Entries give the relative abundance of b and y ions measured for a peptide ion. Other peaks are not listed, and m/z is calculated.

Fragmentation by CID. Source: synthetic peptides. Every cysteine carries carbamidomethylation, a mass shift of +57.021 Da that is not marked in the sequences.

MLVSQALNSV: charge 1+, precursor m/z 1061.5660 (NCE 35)
344.200	2.0 (b3)
431.232	2.0 (b4)
432.245	1.0 (y4)
503.282	4.0 (y5)
559.291	9.0 (b5)
630.328	35.0 (b6)
631.341	7.0 (y6)
718.373	20.0 (y7)
743.412	49.0 (b7)
817.441	9.0 (y8)
857.455	44.0 (b8)
944.487	100.0 (b9)

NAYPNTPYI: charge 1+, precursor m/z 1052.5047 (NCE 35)
392.218	10.0 (y3)
493.266	6.0 (y4)
661.294	23.0 (b6)
704.361	100.0 (y6)
867.425	38.0 (y7)
921.410	6.0 (b8)
938.462	2.0 (y8)

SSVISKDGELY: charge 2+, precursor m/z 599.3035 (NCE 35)
182.081	13.0 (y1)
274.140	22.0 (b3)
295.165	17.0 (y2)
301.679	1.0 (b6(2+))
359.193	10.0 (b7(2+))
387.224	28.0 (b4)
387.703	3.0 (b8(2+))
424.208	2.0 (y3)
452.225	5.0 (b9(2+))
462.737	3.0 (y8(2+))
474.256	11.0 (b5)
481.229	1.0 (y4)
508.767	43.0 (b10(2+))
512.271	26.0 (y9(2+))
555.787	1.0 (y10(2+))
717.378	3.0 (b7)
724.351	22.0 (y6)
774.399	3.0 (b8)
811.383	100.0 (y7)
903.442	36.0 (b9)
924.467	67.0 (y8)
1016.526	46.0 (b10)
1023.536	7.0 (y9)